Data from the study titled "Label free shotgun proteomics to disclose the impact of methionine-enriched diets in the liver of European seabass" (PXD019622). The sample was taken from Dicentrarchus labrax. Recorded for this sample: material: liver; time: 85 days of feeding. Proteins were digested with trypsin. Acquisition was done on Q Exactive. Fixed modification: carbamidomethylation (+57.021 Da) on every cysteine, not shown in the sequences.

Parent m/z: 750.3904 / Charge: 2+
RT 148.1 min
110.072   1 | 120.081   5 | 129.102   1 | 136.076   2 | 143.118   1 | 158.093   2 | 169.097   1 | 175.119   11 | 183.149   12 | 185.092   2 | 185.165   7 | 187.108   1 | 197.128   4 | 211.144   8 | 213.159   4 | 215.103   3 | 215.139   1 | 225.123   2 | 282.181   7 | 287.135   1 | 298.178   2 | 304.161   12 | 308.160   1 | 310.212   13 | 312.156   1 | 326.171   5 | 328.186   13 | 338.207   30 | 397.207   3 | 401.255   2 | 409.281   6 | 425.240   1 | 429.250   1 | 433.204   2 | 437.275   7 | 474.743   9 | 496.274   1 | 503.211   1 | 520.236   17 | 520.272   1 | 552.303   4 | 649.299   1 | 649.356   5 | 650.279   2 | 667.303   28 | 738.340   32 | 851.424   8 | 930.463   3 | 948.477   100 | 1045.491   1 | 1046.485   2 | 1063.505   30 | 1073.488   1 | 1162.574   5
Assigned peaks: y1 at 175.119, y2 at 304.161, y3 at 433.204, y4 at 520.236, y5 at 667.303, y6 at 738.340, y7 at 851.424, y8 at 948.477, y8 2+ at 474.743, y9 at 1063.505, y10 at 1162.574, b2 at 225.123, b3 at 338.207, b4 at 437.275, b5 at 552.303, b6 at 649.356, y1-NH3 at 158.093, y2-NH3 at 287.135, y4-NH3 at 503.211, y5-H2O at 649.299, y5-NH3 at 650.279, y8-H2O at 930.463, y9-H2O at 1045.491, y9-NH3 at 1046.485, a2 at 197.128, a3 at 310.212, a4 at 409.281, int(PL-CO) at 183.149, int(IV-CO) at 185.165, int(VD-CO) at 187.108, int(PL) at 211.144, int(IV) at 213.159, int(VD) at 215.103, int(PLA) at 282.181, int(VDP) at 312.156, int(DPL) at 326.171, int(IVD) at 328.186, int(DPLA) at 397.207, int(IVDP) at 425.240, int(PLAF) at 429.250, imm F at 120.081
Best match: (pyro)-QIIVDPLAFSEER - 99%
Modified residues: cyclisation to pyroglutamate on the N-terminus; Calculated monoisotopic mass: 1498.7668 Da; Observed mass: 1498.766 Da; Order not fixed by the main ion series: Q1-I2